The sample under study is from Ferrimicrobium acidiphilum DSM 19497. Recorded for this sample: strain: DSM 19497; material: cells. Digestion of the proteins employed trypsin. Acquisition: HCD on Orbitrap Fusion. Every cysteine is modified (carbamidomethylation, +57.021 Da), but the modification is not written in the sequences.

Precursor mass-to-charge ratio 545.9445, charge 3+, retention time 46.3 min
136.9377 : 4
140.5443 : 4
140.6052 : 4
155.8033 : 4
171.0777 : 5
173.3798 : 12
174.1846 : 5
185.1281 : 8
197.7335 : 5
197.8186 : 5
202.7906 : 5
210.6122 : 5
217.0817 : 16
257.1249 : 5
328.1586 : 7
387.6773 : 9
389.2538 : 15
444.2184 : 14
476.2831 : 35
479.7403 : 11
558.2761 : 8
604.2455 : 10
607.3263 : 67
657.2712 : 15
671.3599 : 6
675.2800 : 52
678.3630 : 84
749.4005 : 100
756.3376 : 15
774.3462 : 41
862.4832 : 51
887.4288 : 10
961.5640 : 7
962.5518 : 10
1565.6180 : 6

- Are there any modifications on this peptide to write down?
  No.

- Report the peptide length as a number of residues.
  17 residues in total.

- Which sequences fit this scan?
  TDMGGAAAVLAAMSTLR, 99%

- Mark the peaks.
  [(185.1281, "internal LA"), (217.0817, "b2"), (257.1249, "internal GGAA"), (389.2538, "y3"), (476.2831, "y4"), (604.2455, "b7"), (607.3263, "y5"), (657.2712, "b8-H2O"), (675.2800, "b8"), (678.3630, "y6"), (749.4005, "y7"), (756.3376, "b9-H2O"), (774.3462, "b9"), (862.4832, "y8"), (887.4288, "b10"), (961.5640, "y9")]

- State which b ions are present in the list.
  b2, b7, b8, b9 and b10.

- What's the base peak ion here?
  Ion: y7. m/z: 749.4005. Corresponds to the last 7 residues (AAMSTLR), charge 1+.

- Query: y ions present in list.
  y3, y4, y5, y6, y7, y8 and y9.